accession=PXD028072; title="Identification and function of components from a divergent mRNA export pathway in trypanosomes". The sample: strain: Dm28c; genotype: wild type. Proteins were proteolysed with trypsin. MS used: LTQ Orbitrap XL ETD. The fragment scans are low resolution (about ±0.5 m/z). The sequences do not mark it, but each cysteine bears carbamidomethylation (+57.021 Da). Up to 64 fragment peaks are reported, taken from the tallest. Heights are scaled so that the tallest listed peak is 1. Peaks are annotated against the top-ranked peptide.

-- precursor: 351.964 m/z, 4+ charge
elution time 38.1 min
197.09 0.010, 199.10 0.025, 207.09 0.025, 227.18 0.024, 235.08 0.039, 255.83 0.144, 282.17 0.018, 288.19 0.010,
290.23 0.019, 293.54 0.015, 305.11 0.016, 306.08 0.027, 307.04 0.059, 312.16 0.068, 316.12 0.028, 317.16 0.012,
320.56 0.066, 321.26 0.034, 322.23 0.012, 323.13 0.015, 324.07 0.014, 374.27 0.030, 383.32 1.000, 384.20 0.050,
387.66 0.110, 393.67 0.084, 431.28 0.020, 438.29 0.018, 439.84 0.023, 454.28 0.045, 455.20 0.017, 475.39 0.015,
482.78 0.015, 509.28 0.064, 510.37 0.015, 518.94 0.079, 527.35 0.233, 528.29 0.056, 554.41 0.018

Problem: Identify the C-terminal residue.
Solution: Arginine (R).

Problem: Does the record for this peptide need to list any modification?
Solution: Negative.

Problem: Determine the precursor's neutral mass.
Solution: From (m/z − 1.00728) × 4 we get 1403.827 Da.

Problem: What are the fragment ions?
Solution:
- 312.16: y2 +HR
- 383.32: y6^2
- 439.84: y7^2 +I
- 518.94: y9^2 +SA
- 393.67: y11^3 +AA
- 227.18: b2 +LL
- 527.35: b6
- 387.66: y11-H2O^3
- 199.10: a2
- 528.29: b6 13C

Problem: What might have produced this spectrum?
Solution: {"LLAASAIPIKDHR": "firm, 99%"}

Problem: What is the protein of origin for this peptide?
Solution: Prostaglandin F2alpha synthase (TCDM_00059, V5BT91), residues 131 to 143.

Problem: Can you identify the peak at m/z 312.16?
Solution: Ion y2 is the peak at m/z 312.16: the last 2 residues (HR), charge 1+.